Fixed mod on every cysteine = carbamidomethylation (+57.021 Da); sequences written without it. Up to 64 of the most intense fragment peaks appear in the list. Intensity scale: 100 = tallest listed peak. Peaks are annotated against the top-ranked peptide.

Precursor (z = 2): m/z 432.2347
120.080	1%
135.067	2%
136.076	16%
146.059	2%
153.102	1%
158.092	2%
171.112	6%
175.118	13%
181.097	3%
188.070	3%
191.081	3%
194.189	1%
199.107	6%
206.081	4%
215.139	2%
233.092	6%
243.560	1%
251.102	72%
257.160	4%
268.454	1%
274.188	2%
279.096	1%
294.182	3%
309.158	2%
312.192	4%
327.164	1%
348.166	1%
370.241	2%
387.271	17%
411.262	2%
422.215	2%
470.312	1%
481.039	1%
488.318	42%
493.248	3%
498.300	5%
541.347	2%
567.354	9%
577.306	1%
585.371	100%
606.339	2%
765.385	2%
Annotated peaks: 585.371: y5+, 251.102: a2+, 488.318: y4+, 387.271: y3+, 136.076: imm. Y, 175.118: y1+, 567.354: y5-H2O+, 171.112: int(PT-CO), 199.107: int(PT), 257.160: y2-NH3+, 312.192: int(PTL), 294.182: int(PTL-H2O), 181.097: int(PT-H2O), 411.262: int(PTLV), 158.092: y1-NH3+, 274.188: y2+, 215.139: int(TL), 370.241: y3-NH3+, 470.312: y4-H2O+, 279.096: b2+
Candidate sequences:
* DYPTLVR	0.99
Modifications: none
Monoisotopic mass: 862.4549 Da
Matched intensity: 86%
Cleavages seen: 5 of 6
Observed mass: 862.455 Da
Residues the ladder does not order: D1-Y2

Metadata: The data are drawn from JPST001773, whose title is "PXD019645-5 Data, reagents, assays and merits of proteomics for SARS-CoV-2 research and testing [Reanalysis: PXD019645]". Digestion: trypsin. Spectra from Orbitrap Fusion Lumos.